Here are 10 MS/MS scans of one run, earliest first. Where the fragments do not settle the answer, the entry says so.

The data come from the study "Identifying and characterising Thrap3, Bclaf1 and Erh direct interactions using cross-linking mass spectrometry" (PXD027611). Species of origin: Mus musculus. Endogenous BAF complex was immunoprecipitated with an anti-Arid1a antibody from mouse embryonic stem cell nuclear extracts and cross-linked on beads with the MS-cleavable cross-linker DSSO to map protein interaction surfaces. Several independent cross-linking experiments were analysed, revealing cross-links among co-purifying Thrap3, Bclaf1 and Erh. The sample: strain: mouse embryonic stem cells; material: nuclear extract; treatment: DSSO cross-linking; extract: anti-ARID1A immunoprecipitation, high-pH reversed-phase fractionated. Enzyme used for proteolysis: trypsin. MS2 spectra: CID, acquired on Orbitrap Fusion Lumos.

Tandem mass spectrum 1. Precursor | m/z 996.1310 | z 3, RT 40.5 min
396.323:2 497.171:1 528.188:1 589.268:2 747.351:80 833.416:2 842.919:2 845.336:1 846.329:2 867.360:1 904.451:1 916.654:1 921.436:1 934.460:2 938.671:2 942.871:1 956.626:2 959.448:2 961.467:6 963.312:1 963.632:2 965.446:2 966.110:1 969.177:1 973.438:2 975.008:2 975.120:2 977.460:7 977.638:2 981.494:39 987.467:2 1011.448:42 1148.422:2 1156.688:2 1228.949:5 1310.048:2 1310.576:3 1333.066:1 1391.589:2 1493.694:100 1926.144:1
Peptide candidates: unknown
Precursor neutral mass: 2985.371 Da

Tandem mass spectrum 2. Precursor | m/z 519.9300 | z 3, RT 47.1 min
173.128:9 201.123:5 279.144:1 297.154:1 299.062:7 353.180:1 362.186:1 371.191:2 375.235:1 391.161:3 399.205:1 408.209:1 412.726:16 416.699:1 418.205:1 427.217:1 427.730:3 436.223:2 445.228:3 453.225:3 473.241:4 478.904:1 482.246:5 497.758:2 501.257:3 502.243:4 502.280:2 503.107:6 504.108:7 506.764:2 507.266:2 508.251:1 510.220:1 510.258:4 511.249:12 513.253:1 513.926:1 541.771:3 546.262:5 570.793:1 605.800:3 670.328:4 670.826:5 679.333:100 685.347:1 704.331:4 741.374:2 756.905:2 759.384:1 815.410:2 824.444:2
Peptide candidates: {"SIFQHIQSAQS[Formyl]QR": "85%"}
Modifications: formylation on S11
Mass error: -0.9 ppm
Cleavages seen: 8 of 12
Species: Mus musculus
Precursor neutral mass: 1556.768 Da
Assignments: y3 = 418.205 | y4 = 546.262 | y6 = 704.331 | y7^2+ = 416.699 | y8^2+ = 473.241 | y9^2+ = 541.771 | y10^2+ = 605.800 | y11^2+ = 679.333 | y11^3+ = 453.225 | b2 = 201.123 | b7^2+ = 427.730 | b9^2+ = 506.764 | b10^2+ = 570.793 | y11-H2O^2+ = 670.328 | y11-NH3^2+ = 670.826 | b9-H2O^2+ = 497.758 | a2 = 173.128 | p-H2O^3+ = 513.926 | int QHIQ = 507.266

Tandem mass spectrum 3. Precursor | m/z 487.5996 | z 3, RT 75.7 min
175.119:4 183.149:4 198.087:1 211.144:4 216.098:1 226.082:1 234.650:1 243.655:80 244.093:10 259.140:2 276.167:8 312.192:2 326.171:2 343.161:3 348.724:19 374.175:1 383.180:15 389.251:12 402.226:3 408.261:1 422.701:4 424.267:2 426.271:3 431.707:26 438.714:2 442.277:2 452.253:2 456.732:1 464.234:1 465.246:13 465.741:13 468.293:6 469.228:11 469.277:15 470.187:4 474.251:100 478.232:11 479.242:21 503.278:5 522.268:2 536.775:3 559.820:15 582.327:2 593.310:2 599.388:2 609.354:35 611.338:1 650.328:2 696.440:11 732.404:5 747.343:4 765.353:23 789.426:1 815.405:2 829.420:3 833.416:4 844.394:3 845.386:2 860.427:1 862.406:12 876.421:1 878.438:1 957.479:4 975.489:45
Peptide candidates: {"N[Deamidated]QVLHGDPLPLTR": "95%"}
Modifications: deamidation on N1
Mass error: -0.9 ppm
Cleavages seen: 11 of 12
Species: Mus musculus
Precursor neutral mass: 1459.777 Da
Assignments: y1 = 175.119 | y2 = 276.167 | y3 = 389.251 | y4^2+ = 243.655 | y5 = 599.388 | y6 = 696.440 | y6^2+ = 348.724 | y9^2+ = 503.278 | y10^2+ = 559.820 | y11^2+ = 609.354 | b2 = 244.093 | b3 = 343.161 | b5 = 593.310 | b6 = 650.328 | b7 = 765.353 | b7^2+ = 383.180 | b8 = 862.406 | b8^2+ = 431.707 | b9 = 975.489 | b10^2+ = 536.775 | y2-NH3 = 259.140 | y4-H2O = 468.293 | y4-NH3 = 469.277 | y4-H2O^2+ = 234.650 | b2-H2O = 226.082 | b7-H2O = 747.343 | b7-H2O^2+ = 374.175 | b8-H2O = 844.394 | b8-NH3 = 845.386 | b8-H2O^2+ = 422.701 | b9-H2O = 957.479 | b9-H2O^2+ = 479.242 | a2 = 216.098 | int PL-CO = 183.149 | int PL = 211.144 | int PLT = 312.192 | int DPL = 326.171

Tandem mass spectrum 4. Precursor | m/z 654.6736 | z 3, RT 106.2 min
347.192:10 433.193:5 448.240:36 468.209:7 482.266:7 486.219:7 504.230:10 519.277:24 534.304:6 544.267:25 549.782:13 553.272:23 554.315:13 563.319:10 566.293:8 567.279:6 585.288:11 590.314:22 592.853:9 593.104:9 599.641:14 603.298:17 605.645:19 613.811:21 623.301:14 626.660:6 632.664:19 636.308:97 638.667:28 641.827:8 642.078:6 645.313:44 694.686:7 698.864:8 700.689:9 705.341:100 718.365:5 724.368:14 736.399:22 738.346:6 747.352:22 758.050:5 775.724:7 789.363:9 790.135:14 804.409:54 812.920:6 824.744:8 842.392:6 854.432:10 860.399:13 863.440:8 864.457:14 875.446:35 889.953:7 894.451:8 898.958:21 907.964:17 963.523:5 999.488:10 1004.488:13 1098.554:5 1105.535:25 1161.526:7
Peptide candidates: {"SEHLGFTGGIVQGLDLYR": "75%"}
Precursor neutral mass: 1960.999 Da
Assignments: y4 = 566.293 | y6 = 736.399 | y7 = 864.457 | y8 = 963.523 | y8^2+ = 482.266 | b10 = 999.488 | b11 = 1098.554 | b11^2+ = 549.782 | b12^2+ = 613.811 | b14^2+ = 698.864 | b16^2+ = 812.920 | b17^2+ = 894.451 | b16-NH3^2+ = 804.409

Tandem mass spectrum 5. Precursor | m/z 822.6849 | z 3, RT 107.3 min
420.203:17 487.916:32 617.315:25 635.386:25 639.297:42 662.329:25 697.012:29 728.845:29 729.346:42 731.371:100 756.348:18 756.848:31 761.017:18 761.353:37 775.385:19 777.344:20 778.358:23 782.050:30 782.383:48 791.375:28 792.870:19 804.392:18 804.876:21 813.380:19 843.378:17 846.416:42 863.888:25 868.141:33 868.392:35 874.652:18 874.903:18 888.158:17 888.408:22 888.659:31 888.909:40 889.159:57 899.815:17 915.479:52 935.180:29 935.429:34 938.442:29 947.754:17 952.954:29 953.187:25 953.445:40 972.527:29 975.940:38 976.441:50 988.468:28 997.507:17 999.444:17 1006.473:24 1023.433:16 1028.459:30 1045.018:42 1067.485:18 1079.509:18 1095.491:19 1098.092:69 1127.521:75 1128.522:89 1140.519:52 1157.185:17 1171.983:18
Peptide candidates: {"EM[Oxidation]DTART[Phospho]PLSEAEFEEIMNR selected as M+1": "45%", "EM[Oxidation]DT[Phospho]ARTPLSEAEFEEIMNR selected as M+1": "20%", "EM[Oxidation]DTARTPLS[Phospho]EAEFEEIMNR selected as M+1": "5%"}
Precursor neutral mass: 2465.033 Da (M+1 peak)
Assignments, taking the likeliest candidate: y3 = 420.203 | y5 = 662.329 | y6 = 791.375 | y7 = 938.442 | y8 = 1067.485 | b17^2+ = 1023.433 | y17-H2O^2+ = 1028.459

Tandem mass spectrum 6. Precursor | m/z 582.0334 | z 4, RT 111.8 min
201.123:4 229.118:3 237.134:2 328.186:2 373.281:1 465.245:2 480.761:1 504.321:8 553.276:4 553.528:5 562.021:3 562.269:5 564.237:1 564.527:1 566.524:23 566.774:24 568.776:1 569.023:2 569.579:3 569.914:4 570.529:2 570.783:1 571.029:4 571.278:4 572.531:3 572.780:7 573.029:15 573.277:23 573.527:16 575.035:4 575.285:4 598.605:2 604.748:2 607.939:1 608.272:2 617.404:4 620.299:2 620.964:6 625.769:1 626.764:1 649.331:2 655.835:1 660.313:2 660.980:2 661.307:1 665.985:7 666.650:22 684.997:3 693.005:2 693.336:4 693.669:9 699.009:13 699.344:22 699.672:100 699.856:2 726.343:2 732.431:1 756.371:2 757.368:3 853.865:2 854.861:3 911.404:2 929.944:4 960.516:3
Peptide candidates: {"AIPHPDYN[Deamidated]PDDRSNDIMLLK": "30%", "AIPHPDYNPDDRSN[Deamidated]DIMLLK": "25%"}
Precursor neutral mass: 2324.104 Da
Assignments, taking the likeliest candidate: y3 = 373.281 | y4 = 504.321 | y5 = 617.404 | y6 = 732.431 | b15^2+ = 854.861 | b16^2+ = 911.404 | b16^3+ = 607.939 | y12-H2O^2+ = 699.856 | y13-H2O^2+ = 757.368 | b16^3+ isotope = 608.272

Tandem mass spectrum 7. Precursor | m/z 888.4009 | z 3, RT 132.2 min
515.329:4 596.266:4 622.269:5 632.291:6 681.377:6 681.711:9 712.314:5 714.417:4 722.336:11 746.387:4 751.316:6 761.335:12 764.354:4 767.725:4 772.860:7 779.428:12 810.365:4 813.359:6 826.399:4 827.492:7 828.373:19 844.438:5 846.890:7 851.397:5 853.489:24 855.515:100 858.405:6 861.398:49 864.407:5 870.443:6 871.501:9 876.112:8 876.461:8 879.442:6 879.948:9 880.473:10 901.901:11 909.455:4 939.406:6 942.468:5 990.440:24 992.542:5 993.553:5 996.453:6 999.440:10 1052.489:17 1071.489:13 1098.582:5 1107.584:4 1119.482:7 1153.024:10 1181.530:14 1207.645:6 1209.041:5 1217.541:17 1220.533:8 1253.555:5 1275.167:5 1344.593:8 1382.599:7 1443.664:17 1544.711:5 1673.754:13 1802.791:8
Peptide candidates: {"GSDPPAADVEIEYVTEEPEIYEPN": "90%"}
Modifications: none
Mass error: -0.0 ppm
Cleavages seen: 10 of 23
Species: Mus musculus
Precursor neutral mass: 2662.181 Da
Termini: one end was not made by the enzyme
Assignments: y7 = 861.398 | y8 = 990.440 | y9 = 1119.482 | y10 = 1220.533 | b7 = 596.266 | b9 = 810.365 | b10 = 939.406 | b11 = 1052.489 | b12 = 1181.530 | b13 = 1344.593 | b14 = 1443.664 | b15 = 1544.711 | b16 = 1673.754 | b17 = 1802.791 | int PEIYE = 632.291

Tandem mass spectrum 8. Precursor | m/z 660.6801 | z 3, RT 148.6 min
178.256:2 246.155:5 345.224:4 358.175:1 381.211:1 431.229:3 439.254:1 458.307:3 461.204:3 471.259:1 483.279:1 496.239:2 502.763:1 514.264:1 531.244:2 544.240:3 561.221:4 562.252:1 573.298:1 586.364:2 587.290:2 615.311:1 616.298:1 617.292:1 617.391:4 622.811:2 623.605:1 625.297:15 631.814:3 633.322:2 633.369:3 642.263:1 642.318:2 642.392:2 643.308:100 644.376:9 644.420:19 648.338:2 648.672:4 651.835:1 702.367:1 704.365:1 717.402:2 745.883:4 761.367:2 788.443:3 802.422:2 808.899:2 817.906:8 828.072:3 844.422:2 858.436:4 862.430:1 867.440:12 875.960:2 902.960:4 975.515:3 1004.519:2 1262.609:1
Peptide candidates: {"EVFLSQSAISEAMQLVAR selected as M+1": "99%"}
Modifications: none
Cleavages seen: 13 of 17
Species: Mus musculus
Precursor neutral mass: 1979.018 Da (M+1 peak)
Assignments: y2 = 246.155 | y3 = 345.224 | y4 = 458.307 | y5 = 586.364 | y6 = 717.402 | y7 = 788.443 | y9 = 1004.519 | y9^2+ = 502.763 | y13^2+ = 702.367 | y14^2+ = 745.883 | y15^2+ = 802.422 | y16^2+ = 875.960 | b6 = 704.365 | b8 = 862.430 | b9 = 975.515 | b12 = 1262.609 | y16-NH3^2+ = 867.440 | b3-H2O = 358.175 | b4-H2O = 471.259 | b8-H2O = 844.422

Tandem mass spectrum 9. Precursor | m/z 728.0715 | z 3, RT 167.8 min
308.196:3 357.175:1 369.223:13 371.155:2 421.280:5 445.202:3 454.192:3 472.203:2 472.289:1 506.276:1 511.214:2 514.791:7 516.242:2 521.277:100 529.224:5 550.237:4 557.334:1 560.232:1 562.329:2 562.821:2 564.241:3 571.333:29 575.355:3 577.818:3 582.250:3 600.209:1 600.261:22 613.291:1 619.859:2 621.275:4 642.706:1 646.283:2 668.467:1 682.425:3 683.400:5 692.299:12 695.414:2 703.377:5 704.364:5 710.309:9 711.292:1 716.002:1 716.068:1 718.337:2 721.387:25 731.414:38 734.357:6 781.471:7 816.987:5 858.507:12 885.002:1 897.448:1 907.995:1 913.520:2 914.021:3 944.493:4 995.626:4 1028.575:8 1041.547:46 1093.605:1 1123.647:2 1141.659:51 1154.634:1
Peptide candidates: {"QEVGPPLPPLLPPLIAT[Phospho]PPR": "99%"}
Modifications: phosphorylation on T17
Mass error: -1.7 ppm
Cleavages seen: 10 of 19
Species: Mus musculus
Precursor neutral mass: 2181.193 Da
Assignments: y3 = 369.223 | y4 = 550.237 | y5 = 621.275 | y6 = 734.357 | y8 = 944.493 | y9 = 1041.547 | y9^2+ = 521.277 | y10 = 1154.634 | y10^2+ = 577.818 | y13^2+ = 731.414 | y16^2+ = 885.002 | y17^2+ = 913.520 | b3 = 357.175 | b7 = 721.387 | b10 = 1028.575 | b11 = 1141.659 | y9-H3PO4^2+ = 472.289 | y13-H3PO4^2+ = 682.425 | b7-H2O = 703.377 | b7-NH3 = 704.364 | b11-H2O = 1123.647 | p-H3PO4^3+ = 695.414 | int PPL = 308.196 | int LPPL = 421.280 | y17^2+ isotope = 914.021

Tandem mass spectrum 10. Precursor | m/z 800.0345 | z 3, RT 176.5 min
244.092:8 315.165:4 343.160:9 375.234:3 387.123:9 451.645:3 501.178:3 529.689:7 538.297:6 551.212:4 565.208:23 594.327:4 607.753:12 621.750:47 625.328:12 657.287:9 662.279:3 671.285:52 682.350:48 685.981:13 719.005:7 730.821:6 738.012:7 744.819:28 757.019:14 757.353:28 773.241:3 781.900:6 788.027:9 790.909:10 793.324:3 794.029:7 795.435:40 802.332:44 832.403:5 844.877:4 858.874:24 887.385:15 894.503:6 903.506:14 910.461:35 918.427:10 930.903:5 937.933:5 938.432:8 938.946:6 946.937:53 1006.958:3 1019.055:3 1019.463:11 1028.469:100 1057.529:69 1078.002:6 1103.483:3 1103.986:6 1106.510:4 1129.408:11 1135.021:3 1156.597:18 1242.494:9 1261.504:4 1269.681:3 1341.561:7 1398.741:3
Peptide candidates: {"SGGVY[Phospho]GGDEVGALVFDIGSYTVR": "85%"}
Modifications: phosphorylation on Y5
Mass error: -3.0 ppm
Cleavages seen: 10 of 22
Species: Mus musculus
Precursor neutral mass: 2397.082 Da
Assignments: y3 = 375.234 | y4 = 538.297 | y5 = 625.328 | y6 = 682.350 | y7 = 795.435 | y8 = 910.461 | y9 = 1057.529 | y10 = 1156.597 | y11 = 1269.681 | b8 = 773.241 | b12 = 1129.408 | b13 = 1242.494 | b14 = 1341.561 | p-H2O^3+ = 794.029